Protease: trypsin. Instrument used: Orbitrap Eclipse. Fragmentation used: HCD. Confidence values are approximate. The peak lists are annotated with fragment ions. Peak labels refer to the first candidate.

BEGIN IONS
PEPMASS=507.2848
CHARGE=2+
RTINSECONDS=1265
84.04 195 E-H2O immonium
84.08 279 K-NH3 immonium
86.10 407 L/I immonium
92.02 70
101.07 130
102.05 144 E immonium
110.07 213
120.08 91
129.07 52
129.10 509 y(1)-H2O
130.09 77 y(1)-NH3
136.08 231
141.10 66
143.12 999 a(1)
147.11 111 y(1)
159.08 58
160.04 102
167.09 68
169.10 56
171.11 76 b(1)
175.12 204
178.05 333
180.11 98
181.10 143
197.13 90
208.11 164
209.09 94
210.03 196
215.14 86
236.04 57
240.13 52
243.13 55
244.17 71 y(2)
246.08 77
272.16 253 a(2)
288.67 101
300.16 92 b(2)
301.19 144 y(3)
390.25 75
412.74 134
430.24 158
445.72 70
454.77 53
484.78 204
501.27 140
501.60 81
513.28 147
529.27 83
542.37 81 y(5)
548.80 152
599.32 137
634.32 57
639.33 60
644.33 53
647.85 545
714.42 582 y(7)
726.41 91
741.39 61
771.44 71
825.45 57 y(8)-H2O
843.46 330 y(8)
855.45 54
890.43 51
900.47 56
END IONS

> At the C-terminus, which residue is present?
Residue: lysine (K).

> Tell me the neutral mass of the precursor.
Neutral mass: 1012.555 Da; formula: (m/z − 1.00728) × 2.

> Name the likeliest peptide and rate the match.
[+57.0215]-LEGDLKGPK (prob. 0.85)

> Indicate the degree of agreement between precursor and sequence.
The calculated m/z is 507.2849, so the error is -0.3 ppm.

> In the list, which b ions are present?
b1 and b2.

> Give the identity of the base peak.
The peak at m/z 143.12 is assigned to a(1), which represents the first residue (L), charge 1+, minus CO.

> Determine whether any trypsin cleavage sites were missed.
1 (after K6).